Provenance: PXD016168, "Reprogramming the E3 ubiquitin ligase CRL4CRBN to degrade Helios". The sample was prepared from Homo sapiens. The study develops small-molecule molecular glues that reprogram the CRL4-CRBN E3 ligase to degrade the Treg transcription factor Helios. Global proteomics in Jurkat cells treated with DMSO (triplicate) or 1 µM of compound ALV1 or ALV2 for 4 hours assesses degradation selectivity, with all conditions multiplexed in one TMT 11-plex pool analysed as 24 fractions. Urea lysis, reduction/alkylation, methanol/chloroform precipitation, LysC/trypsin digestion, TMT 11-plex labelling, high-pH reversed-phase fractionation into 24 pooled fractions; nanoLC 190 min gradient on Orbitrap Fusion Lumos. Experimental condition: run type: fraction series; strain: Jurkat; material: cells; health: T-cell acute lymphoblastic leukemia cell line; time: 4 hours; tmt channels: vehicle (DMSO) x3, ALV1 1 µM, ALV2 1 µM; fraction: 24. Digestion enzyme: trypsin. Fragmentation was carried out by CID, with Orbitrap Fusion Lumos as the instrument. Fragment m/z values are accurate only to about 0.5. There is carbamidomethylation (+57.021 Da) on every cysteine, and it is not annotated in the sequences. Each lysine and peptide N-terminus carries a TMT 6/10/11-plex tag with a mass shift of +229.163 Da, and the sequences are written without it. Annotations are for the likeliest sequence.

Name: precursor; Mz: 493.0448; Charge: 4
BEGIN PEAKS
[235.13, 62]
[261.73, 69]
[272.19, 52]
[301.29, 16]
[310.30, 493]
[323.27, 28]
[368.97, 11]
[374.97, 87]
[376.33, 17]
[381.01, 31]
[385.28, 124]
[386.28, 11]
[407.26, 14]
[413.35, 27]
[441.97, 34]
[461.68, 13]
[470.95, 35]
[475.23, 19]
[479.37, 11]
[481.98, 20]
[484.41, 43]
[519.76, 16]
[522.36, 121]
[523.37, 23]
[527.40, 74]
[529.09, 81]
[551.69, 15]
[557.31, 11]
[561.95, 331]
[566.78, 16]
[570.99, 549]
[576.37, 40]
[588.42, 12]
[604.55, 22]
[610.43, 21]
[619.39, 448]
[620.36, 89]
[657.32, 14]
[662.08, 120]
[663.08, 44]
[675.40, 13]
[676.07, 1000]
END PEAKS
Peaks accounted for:
ion	m/z
y4++	261.73
y2	272.19
y5++	310.30
b4++	323.27
y3	385.28
y3 M+1	386.28
b7++	470.95
y4	522.36
y4 M+1	523.37
b8++	527.40
b13+++	529.09
b9-H2O++	561.95
b9++	570.99
y5	619.39
y5 M+1	620.36
b11++	676.07
Sequence: ASTRPPTLSPIPHIPR
ID confidence: 0.99
Modified residues: only the fixed ones | Formula: C86[13C]4H150N25[15N]O23 | Calculated mass: 1968.1472 Da | Mass error: +1.5 ppm | Explained intensity: 83% | Bond coverage: 8 of 15 | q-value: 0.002